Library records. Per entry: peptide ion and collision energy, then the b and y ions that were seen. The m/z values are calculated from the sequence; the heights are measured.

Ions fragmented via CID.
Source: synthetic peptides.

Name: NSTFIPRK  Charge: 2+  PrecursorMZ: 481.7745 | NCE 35
147.11: 2 <y1> / 202.08: 23 <b2> / 257.18: 2 <y4++> / 303.13: 8 <b3> / 303.21: 8 <y2> / 330.71: 4 <y5++> / 381.24: 75 <y6++> / 400.27: 81 <y3>
408.72: 3 <b7++> / 424.75: 56 <y7++> / 450.20: 17 <b4> / 513.35: 48 <y4> / 563.28: 8 <b5> / 660.34: 100 <b6> / 660.42: 100 <y5> / 761.47: 55 <y6>
816.44: 9 <b7> / 848.50: 2 <y7>

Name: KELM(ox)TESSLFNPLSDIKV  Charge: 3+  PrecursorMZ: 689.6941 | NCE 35
246.18: 14 <y2> / 258.14: 2 <b2> / 281.17: 1 <y5++> / 310.16: 3 <b5++> / 359.27: 10 <y3> / 371.23: 6 <b3> / 386.23: 14 <y7++> / 418.20: 5 <b7++>
443.26: 26 <y8++> / 474.29: 13 <y4> / 516.79: 17 <y9++> / 518.26: 22 <b9++> / 518.26: 22 <b4> / 561.32: 23 <y5> / 573.33: 38 <y10++> / 591.79: 26 <b10++>
616.85: 55 <y11++> / 619.31: 19 <b5> / 648.81: 44 <b11++> / 660.36: 50 <y12++> / 674.41: 67 <y6> / 697.34: 7 <b12++> / 748.35: 17 <b6> / 753.88: 19 <b13++>
771.46: 47 <y7> / 775.41: 8 <y14++> / 797.40: 24 <b14++> / 835.39: 13 <b7> / 848.93: 10 <y15++> / 854.91: 29 <b15++> / 885.50: 29 <y8> / 905.47: 20 <y16++>
911.45: 100 <b16++> / 922.42: 17 <b8> / 975.50: 69 <b17++> / 1032.57: 31 <y9> / 1035.50: 19 <b9> / 1145.66: 8 <y10> / 1182.57: 8 <b10> / 1232.69: 4 <y11>
1296.61: 5 <b11> / 1448.76: 1 <y13> / 1708.81: 1 <b15>

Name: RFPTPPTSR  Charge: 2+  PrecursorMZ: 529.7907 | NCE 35
175.12: 16 <y1> / 230.63: 1 <y4++> / 262.15: 4 <y2> / 279.16: 9 <y5++> / 300.17: 1 <b5++> / 304.18: 22 <b2> / 329.68: 2 <y6++> / 363.20: 2 <y3>
378.21: 5 <y7++> / 399.22: 15 <b7++> / 401.23: 4 <b3> / 451.74: 3 <y8++> / 460.25: 5 <y4> / 502.28: 59 <b4> / 557.30: 31 <y5> / 599.33: 3 <b5>
658.35: 6 <y6> / 696.38: 1 <b6> / 755.40: 100 <y7> / 797.43: 45 <b7> / 884.46: 29 <b8> / 902.47: 84 <y8>

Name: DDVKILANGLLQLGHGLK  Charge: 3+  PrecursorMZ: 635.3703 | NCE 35
231.06: 3 <b2> / 260.20: 2 <y2> / 286.16: 1 <b5++> / 312.70: 2 <y6++> / 317.22: 11 <y3> / 330.13: 5 <b3> / 376.72: 4 <y7++> / 378.22: 1 <b7++>
433.27: 18 <y8++> / 435.24: 4 <b8++> / 454.28: 12 <y4> / 458.22: 5 <b4> / 463.75: 12 <b9++> / 489.81: 2 <y9++> / 511.30: 49 <y5> / 518.32: 5 <y10++>
520.29: 16 <b10++> / 571.31: 18 <b5> / 575.34: 8 <y11++> / 576.83: 8 <b11++> / 610.86: 26 <y12++> / 624.38: 59 <y6> / 640.86: 1 <b12++> / 667.40: 43 <y13++>
684.39: 17 <b6> / 697.41: 8 <b13++> / 723.94: 100 <y14++> / 752.44: 51 <y7> / 755.43: 10 <b7> / 787.99: 68 <y15++> / 794.45: 20 <b15++> / 822.96: 14 <b16++>
837.52: 22 <y16++> / 865.53: 65 <y8> / 869.47: 4 <b8> / 879.50: 26 <b17++> / 926.49: 35 <b9> / 978.61: 1 <y9> / 1035.63: 4 <y10> / 1039.58: 25 <b10>
1149.67: 1 <y11> / 1152.66: 6 <b11> / 1220.71: 1 <y12> / 1280.72: 3 <b12> / 1450.83: 1 <b14>

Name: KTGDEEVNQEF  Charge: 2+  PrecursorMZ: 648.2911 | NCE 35
230.15: 1 <b2> / 266.12: 1 <b5++> / 295.13: 6 <y2> / 380.18: 1 <b7++> / 402.20: 4 <b4> / 423.19: 8 <y3> / 437.20: 1 <b8++> / 501.23: 10 <b9++>
531.24: 11 <b5> / 537.23: 35 <y4> / 565.75: 100 <b10++> / 636.30: 7 <y5> / 660.28: 13 <b6> / 759.35: 66 <b7> / 765.34: 6 <y6> / 873.39: 22 <b8>
894.38: 3 <y7> / 1001.45: 50 <b9> / 1009.41: 1 <y8> / 1066.43: 1 <y9> / 1130.50: 20 <b10>

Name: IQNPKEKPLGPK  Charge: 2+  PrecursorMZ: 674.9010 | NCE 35
242.15: 19 <b2> / 244.17: 8 <y2> / 301.19: 7 <y3> / 320.21: 2 <y6++> / 356.19: 18 <b3> / 414.27: 9 <y4> / 419.74: 4 <b7++> / 448.78: 14 <y8++>
453.25: 5 <b4> / 468.27: 1 <b8++> / 497.31: 21 <y9++> / 511.32: 24 <y5> / 553.32: 10 <b10++> / 554.33: 77 <y10++> / 581.34: 10 <b5> / 601.85: 44 <b11++>
618.36: 29 <y11++> / 639.42: 35 <y6> / 710.38: 14 <b6> / 768.46: 20 <y7> / 838.48: 12 <b7> / 896.56: 11 <y8> / 935.53: 5 <b8> / 993.61: 100 <y9>
1048.61: 13 <b9> / 1105.64: 12 <b10> / 1107.65: 33 <y10> / 1202.69: 12 <b11> / 1235.71: 1 <y11>